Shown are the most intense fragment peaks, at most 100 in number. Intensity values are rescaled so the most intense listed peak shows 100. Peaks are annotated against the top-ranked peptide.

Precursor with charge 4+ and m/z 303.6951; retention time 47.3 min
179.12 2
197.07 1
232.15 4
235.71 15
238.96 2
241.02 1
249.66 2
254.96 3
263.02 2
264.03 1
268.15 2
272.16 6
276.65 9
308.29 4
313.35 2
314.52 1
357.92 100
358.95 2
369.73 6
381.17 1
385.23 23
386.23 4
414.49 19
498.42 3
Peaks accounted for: 308.29: y5++; 357.92: y6++; 414.49: y7++; 276.65: y7+++; 272.16: b2+; 385.23: b3+; 498.42: b4+; 249.66: b4++; 386.23: b3+ M+1
Potential peptides: {"DRILVQRIKA": 0.90}
Precursor error: +0.3 ppm | Bond coverage: 4 of 9 | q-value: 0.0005 | Precursor neutral mass: 1210.751 Da

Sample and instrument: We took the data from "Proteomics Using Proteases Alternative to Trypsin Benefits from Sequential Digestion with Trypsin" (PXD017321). Derived from Schizosaccharomyces pombe OY26. Conditions of this sample: strain: oy26; material: whole cell lysate; extract: in-gel digest with AspN. Proteins were subjected to digestion with Asp-N. Acquired on LTQ Orbitrap Elite with CID. The fragment scans are low resolution (about ±0.5 m/z).